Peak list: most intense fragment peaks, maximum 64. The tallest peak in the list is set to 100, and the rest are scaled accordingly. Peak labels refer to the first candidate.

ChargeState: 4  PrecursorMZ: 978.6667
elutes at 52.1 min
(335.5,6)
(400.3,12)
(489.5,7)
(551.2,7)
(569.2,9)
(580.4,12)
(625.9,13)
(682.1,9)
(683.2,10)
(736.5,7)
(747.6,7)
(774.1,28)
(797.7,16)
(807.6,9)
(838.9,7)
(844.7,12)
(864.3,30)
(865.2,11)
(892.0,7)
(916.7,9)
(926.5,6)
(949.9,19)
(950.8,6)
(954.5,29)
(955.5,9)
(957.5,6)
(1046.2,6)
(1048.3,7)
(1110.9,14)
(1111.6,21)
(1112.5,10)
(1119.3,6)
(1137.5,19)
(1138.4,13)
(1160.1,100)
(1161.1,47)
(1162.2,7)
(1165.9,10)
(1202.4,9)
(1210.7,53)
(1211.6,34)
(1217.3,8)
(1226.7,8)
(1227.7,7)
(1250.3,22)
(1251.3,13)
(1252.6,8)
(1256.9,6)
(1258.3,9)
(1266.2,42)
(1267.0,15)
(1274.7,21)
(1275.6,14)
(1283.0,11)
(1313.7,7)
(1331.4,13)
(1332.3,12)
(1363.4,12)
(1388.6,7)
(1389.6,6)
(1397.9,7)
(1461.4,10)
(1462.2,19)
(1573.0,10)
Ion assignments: 400.3 [y3 +PKR], 335.5 [y6^2 +PGD], 1111.6 [y19^2], 1160.1 [y20^2 +P], 1210.7 [y21^2 +T], 807.6 [y21^3], 1331.4 [y23^2 +LE], 864.3 [b8], 489.5 [b9^2 +L], 1137.5 [b10 +C(cam)], 569.2 [b10^2], 1250.3 [b11 +L], 625.9 [b11^2], 1363.4 [b12 +L], 797.7 [b14^2 +ET], 1202.4 [b21^2], 1461.4 [b25^2], 1110.9 [y20-H3PO4^2], 1266.2 [y22-H2O^2], 1573.0 [b28-H3PO4^2], 954.5 [p-H3PO4^4], 865.2 [b8 M+1], 1138.4 [b10 M+1], 1251.3 [b11 M+1]
Top hit: (pyro)-QQEHSAAELC(cam)LLETPSDITC(cam)HMEEEPGS(ph)PGDPKR (confidence 85%) / none of these (confidence 15%)
Chemical formula: C158H248N45O63PS3; Precursor error: -2.8 ppm; Source protein: Chromatin assembly factor 1 subunit A (Chaf1a, Q9QWF0); Position in protein: 146-179; Taxon: Mus musculus; Neutral mass: 3910.638 Da

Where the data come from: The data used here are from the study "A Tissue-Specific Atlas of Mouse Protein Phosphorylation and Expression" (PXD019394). The material is from Mus musculus. Sample details: run type: fraction series; material: testis; extract: phosphopeptides, SCX-IMAC enrichment; fraction: 9. Enzyme: trypsin. Data were collected with CID fragmentation on LTQ Orbitrap. Fragments were measured at unit resolution, so match them within 0.5 m/z.